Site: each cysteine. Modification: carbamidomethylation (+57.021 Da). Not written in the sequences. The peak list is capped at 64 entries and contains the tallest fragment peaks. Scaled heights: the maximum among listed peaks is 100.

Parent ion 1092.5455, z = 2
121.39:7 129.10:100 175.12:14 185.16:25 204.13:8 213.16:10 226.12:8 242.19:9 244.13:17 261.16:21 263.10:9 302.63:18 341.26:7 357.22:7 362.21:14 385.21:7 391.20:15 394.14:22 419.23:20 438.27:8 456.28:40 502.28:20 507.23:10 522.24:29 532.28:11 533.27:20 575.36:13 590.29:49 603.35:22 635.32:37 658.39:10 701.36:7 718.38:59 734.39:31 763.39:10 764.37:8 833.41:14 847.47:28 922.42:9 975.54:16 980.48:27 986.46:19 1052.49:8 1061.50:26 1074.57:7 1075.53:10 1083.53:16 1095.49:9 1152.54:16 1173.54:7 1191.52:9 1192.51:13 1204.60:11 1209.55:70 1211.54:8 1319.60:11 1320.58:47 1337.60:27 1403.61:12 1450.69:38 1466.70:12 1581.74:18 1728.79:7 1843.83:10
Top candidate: VIKDFMIQGGDFDKGNGTGGK
Confidence in the match: 99%
Modified residues: none
Chemical formula: C95H150N26O31S
Source protein: Peptidyl-prolyl cis-trans isomerase (LOC100840120, I1HN82)
Residues: 130-150
Measured neutral mass: 2183.076 Da
Order not fixed by the main ion series: V1-I2, G9-D11, G20-K21
Identified fragments: 204.13 -> y2+, 261.16 -> y3+, 362.21 -> y4+, 419.23 -> y5+, 533.27 -> y6+, 590.29 -> y7+, 718.38 -> y8+, 833.41 -> y9+, 980.48 -> y10+, 1209.55 -> y13+, 1337.60 -> y14+, 1450.69 -> y15+, 1581.74 -> y16+, 1728.79 -> y17+, 1843.83 -> y18+, 922.42 -> y18++, 986.46 -> y19++, 213.16 -> b2+, 341.26 -> b3+, 456.28 -> b4+, 603.35 -> b5+, 734.39 -> b6+, 847.47 -> b7+, 975.54 -> b8+, 1204.60 -> b11+, 1466.70 -> b13+, 129.10 -> y1-H2O+, 244.13 -> y3-NH3+, 701.36 -> y8-NH3+, 1192.51 -> y13-NH3+, 1319.60 -> y14-H2O+, 1320.58 -> y14-NH3+, 438.27 -> b4-H2O+, 185.16 -> a2+, 575.36 -> a5+, 1083.53 -> parent-H2O++, 242.19 -> int(IK), 263.10 -> int(DF), 357.22 -> int(IKD), 391.20 -> int(KDF), 394.14 -> int(DFM), 507.23 -> int(DFMI), 522.24 -> int(KDFM)

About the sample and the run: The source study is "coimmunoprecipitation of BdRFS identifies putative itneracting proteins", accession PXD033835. The origin of the sample is Brachypodium distachyon. Experimental condition: material: leaf; health: healthy; extract: co-immunoprecipitation eluate, in-gel trypsin digest. Peptides were produced with trypsin as the protease. Acquisition: HCD on Q Exactive HF.